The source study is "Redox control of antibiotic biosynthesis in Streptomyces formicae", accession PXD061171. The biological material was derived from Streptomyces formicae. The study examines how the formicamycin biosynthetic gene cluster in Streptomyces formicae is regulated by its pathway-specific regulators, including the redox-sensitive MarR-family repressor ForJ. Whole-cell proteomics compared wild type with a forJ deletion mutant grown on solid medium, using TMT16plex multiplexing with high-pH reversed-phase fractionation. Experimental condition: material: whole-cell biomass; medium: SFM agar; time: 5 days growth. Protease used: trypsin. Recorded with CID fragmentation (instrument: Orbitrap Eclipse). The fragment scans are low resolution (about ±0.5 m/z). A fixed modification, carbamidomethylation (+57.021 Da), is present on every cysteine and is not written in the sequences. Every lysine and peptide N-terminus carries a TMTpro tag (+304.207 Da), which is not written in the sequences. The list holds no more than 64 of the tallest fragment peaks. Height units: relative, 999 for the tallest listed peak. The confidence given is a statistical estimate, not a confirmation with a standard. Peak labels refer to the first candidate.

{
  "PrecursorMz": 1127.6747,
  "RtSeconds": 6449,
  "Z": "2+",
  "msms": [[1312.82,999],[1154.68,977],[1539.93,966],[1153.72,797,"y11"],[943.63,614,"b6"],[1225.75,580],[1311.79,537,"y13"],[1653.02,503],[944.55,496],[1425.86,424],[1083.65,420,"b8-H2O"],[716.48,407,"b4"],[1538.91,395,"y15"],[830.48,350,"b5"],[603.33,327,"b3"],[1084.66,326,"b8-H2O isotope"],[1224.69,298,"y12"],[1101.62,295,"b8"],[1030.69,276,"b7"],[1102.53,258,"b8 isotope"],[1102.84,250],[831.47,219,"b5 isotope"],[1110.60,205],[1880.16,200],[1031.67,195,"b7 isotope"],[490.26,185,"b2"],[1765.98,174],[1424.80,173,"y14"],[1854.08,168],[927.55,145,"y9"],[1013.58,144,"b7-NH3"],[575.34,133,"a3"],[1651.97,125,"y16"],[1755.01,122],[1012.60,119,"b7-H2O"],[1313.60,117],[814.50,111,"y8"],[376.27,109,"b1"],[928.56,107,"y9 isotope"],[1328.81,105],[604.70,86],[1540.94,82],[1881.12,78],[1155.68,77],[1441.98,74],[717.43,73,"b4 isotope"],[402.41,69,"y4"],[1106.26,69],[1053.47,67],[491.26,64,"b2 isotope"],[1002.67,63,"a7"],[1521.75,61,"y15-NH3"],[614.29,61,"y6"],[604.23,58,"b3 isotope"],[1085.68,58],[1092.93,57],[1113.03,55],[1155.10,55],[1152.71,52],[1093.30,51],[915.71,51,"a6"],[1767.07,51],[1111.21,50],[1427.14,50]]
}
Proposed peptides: {"ANLLNLSAPELTVLVGGLR": 0.99}
Chemical formula: C95[13C]7H177N25[15N]2O29 | Monoisotopic mass: 2253.3381 Da | Share of listed intensity explained: 51% | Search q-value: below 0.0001 | Source protein: Catalase-peroxidase (katG, A0A291Q0V3) | Organism: Streptomyces formicae | Observed mass: 2253.335 Da